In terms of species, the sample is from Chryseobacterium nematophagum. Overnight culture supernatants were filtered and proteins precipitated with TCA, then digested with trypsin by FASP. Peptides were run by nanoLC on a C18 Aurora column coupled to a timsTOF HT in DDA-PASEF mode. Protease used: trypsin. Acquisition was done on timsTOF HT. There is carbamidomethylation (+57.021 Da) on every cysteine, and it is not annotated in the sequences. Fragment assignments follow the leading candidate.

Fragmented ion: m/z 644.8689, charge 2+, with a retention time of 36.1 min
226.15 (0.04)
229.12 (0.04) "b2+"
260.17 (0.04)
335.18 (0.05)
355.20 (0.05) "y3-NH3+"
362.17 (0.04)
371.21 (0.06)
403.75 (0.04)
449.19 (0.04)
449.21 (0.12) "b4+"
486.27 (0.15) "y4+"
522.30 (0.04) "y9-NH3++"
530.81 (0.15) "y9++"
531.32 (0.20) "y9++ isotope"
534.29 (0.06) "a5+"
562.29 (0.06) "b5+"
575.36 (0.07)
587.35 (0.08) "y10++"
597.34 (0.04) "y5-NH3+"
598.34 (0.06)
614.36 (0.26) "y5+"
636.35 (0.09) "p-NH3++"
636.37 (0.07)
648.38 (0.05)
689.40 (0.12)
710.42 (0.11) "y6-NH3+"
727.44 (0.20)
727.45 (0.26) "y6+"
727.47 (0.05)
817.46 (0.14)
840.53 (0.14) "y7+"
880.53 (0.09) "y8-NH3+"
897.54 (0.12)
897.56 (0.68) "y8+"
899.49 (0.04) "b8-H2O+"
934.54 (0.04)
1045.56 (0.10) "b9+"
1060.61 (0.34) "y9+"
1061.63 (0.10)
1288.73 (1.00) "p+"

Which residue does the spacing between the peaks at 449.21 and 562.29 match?
The match is leucine or isoleucine (L/I): gap 113.08, residue mass 113.08.

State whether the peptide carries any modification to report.
None.

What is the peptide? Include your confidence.
DIYGILKNQPK
Confidence in the match: firm